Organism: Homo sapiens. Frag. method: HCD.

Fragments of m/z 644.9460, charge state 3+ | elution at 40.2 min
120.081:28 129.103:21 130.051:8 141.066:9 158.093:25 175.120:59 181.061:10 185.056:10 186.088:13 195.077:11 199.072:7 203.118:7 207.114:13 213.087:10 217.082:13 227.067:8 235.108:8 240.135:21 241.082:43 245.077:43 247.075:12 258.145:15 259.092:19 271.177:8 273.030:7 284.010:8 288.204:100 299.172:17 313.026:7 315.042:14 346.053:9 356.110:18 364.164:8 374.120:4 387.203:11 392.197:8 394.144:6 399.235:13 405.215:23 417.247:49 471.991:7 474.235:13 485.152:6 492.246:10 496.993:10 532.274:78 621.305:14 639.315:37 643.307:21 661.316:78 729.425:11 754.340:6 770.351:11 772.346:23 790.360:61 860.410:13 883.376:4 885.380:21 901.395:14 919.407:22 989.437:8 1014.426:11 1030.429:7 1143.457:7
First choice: KEFSFMDEEEEDEIR
Reliability: 0.99
Modifications: none | Chemical formula: C82H121N19O33S | Error: +3.5 ppm | Intensity explained: 79% | Bond coverage: 13 of 14 | Protein's organism: Homo sapiens
Marked peaks: imm F (120.081) | y1-NH3 (158.093) | y1 (175.120) | internal FS-CO (207.114) | internal DE-CO (217.082) | internal DE-H2O (227.067) | internal FS (235.108) | b2-H2O (240.135) | internal EE-H2O (241.082) | internal DE (245.077) | internal MD (247.075) | b2 (258.145) | internal EE (259.092) | y2-NH3 (271.177) | y2 (288.204) | internal DEE-H2O (356.110) | internal DEE (374.120) | b3-H2O (387.203) | internal FMD (394.144) | y3-H2O (399.235) | b3 (405.215) | y3 (417.247) | b4-H2O (474.235) | b4 (492.246) | y4 (532.274) | b5-H2O (621.305) | b5 (639.315) | y5-H2O (643.307) | y5 (661.316) | b6 (770.351) | y6-H2O (772.346) | y6 (790.360) | b7 (885.380) | y7-H2O (901.395) | y7 (919.407) | b8 (1014.426) | y8-H2O (1030.429)